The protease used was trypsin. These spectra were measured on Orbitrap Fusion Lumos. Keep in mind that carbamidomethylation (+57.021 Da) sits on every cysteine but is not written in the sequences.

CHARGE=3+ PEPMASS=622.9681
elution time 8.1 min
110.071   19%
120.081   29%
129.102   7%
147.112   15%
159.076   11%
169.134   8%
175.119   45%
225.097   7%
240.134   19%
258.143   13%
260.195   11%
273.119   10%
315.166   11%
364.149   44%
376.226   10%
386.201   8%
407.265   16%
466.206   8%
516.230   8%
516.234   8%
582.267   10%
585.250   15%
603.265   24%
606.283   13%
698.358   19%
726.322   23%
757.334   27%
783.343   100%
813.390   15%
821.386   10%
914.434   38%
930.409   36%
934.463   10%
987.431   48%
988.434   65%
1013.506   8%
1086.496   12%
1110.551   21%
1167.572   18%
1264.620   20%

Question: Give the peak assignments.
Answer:
- y1+ +R, 175.119
- y5+, 698.358
- y6+ +D, 813.390
- y7+ +T, 914.434
- y8+ +V, 1013.506
- y9+ +P, 1110.551
- y10+ +G, 1167.572
- y11+ +P, 1264.620
- b2+ +HS, 225.097
- b5+ +GPH, 516.230
- b6+ +S, 603.265
- b8+ +PG, 757.334
- b6-H2O+, 585.250
- immonium H, 110.071
- immonium F, 120.081

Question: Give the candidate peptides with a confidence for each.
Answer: HSGPHSPGPVTDQFTFR [0.99]